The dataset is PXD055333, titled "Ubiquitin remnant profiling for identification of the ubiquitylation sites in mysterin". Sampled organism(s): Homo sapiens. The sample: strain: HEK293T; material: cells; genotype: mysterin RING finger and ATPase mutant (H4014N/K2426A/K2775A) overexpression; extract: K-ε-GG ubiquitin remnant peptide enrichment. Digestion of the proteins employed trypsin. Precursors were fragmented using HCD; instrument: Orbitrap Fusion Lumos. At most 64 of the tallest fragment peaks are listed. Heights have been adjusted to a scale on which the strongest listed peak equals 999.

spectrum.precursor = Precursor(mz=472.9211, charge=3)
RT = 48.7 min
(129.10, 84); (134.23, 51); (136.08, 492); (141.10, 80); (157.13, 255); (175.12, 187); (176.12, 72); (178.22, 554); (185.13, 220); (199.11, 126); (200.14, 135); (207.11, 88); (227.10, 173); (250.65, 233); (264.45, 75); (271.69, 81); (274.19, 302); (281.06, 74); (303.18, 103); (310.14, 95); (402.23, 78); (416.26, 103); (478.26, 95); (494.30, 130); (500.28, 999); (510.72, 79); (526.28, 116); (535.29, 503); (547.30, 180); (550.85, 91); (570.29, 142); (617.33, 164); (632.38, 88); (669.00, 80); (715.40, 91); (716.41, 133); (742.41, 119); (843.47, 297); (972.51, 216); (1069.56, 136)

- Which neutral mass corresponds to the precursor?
  It is 1415.741 Da, since (m/z − 1.00728) × 3 gives that value.

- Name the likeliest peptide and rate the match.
    LAYPETK[+114.0429]PEVR (99%)

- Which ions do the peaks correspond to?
  y4 = 500.28, y8²⁺ = 535.29, imm Y = 136.08, y2 = 274.19, y6 = 843.47, a2 = 157.13, y4²⁺ = 250.65, b2 = 185.13, y7 = 972.51, y1 = 175.12, PE internal = 227.10, PETK[+114.0429] internal = 570.29, y8 = 1069.56, PE-CO internal = 199.11, y5 = 742.41, y8-H2O²⁺ = 526.28

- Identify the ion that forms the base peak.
  Peak at m/z 500.28, assigned y4: the last 4 residues (PEVR), charge 1+.

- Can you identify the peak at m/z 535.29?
  Ion y8²⁺ is the peak at m/z 535.29: the last 8 residues (PETKPEVR), charge 2+.

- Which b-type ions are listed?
  b2.

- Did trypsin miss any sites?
  None.